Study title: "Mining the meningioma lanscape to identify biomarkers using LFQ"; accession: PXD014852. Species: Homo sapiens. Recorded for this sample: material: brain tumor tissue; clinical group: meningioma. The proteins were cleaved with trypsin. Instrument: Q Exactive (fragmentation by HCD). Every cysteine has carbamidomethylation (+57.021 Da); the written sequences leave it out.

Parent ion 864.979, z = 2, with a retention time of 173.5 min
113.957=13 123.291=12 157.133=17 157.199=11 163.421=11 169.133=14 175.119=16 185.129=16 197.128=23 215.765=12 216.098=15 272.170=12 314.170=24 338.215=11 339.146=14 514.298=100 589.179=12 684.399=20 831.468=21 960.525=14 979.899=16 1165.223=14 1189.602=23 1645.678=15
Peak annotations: {"y1 +R": 175.119, "y4 +PIE": 514.298, "y6 +GI": 684.399, "y7 +F": 831.468, "y8 +E": 960.525, "y10 +TQ": 1189.602, "b2 +AL": 185.129, "b3 +E": 314.170, "a2": 157.133}
Peptide: ALELLTQEFGIPIER (0.99)
Formula: C79H129N19O24
Share of listed intensity explained: 55%
From protein: Alanine--tRNA ligase, cytoplasmic (AARS1, P49588)
Species: Homo sapiens
Neutral mass: 1727.943 Da
Peptide ends: one end was not made by the enzyme
Stretches of unproven order: A1-L2, T6-Q7, G10-I11, P12-E14